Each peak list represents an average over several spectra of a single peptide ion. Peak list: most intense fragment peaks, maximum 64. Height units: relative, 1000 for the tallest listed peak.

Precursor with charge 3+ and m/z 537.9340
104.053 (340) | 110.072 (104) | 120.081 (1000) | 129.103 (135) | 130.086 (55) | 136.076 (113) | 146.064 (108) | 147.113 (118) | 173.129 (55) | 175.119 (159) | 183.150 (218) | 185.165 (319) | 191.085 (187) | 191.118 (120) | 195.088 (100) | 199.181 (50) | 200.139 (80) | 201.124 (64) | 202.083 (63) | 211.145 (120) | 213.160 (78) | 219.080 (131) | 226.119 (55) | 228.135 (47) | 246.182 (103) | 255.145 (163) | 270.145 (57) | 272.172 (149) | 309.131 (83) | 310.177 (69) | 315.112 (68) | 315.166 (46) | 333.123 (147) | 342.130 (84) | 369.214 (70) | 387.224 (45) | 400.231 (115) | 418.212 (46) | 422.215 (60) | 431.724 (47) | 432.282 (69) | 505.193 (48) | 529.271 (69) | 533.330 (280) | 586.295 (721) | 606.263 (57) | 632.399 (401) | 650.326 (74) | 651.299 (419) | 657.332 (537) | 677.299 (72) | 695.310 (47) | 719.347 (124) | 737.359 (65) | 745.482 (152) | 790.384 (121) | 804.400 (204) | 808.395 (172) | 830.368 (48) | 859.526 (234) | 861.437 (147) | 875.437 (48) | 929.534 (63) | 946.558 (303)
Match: GHNIDLSAFAGEQPR
Reliability: confident
Chemical formula: C69H106N22O23
Calculated mass: 1610.7801 Da
Explained intensity: 46%
Residues whose order the peaks leave open: G1-H2, D5-L6
Peak labels:
- immonium F, 120.081
- y5, 586.295
- y6, 657.332
- y7, 804.400
- b8, 808.395
- y2-NH3, 255.145
- y1, 175.119
- y2, 272.172
- b14(2+), 719.347
- b8-H2O, 790.384
- y3, 400.231
- b3-H2O(2+), 146.064
- immonium H, 110.072
- b2, 195.088
- b3, 309.131
- int. NI-CO, 200.139
- b6, 650.326
- y4, 529.271
- b7, 737.359
- int. LS, 201.124
- b4, 422.215
- int. LS-CO, 173.129
- int. QP, 226.119
- y8, 875.437
- int. NI, 228.135

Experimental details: Derived from Escherichia coli. Peptides were fragmented with HCD.